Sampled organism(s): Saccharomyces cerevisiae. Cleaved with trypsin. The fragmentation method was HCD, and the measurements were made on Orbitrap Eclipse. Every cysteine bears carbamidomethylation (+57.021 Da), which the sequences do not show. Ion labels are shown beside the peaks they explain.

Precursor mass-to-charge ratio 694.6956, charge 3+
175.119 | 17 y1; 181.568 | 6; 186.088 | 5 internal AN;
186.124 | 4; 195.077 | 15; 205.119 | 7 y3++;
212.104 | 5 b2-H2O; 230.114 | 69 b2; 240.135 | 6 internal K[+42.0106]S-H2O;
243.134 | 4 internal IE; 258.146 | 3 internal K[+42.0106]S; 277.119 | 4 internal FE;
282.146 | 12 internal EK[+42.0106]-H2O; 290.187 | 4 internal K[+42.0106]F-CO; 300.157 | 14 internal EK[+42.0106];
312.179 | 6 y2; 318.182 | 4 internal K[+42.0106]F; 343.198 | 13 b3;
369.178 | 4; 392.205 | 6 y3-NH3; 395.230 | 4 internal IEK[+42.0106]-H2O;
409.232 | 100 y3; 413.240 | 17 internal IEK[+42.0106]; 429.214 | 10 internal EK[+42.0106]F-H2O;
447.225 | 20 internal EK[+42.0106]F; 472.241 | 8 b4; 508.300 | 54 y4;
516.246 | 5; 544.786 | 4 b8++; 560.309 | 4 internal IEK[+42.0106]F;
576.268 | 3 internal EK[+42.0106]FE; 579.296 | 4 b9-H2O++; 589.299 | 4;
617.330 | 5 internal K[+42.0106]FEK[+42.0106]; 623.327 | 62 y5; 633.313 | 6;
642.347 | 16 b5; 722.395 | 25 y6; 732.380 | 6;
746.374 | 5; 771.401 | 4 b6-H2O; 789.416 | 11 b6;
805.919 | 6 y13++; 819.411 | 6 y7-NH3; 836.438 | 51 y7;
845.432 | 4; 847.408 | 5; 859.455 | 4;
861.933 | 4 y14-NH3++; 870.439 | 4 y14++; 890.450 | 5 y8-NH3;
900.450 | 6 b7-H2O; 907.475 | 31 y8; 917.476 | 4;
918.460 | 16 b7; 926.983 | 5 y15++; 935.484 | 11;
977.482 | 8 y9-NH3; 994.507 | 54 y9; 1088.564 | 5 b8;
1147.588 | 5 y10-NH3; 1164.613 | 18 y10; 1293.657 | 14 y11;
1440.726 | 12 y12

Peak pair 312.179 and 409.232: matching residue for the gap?
The interval measures 97.053 and matches proline (P), residue mass 97.053.

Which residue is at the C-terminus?
It is arginine (R).

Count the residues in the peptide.
17 residues long.

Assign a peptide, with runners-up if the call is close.
TQIEK[+42.0106]FEK[+42.0106]SANVDVPHR (90%)

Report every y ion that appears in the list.
y1, y2, y3, y4, y5, y6, y7, y8, y9, y10, y11, y12, y13, y14 and y15.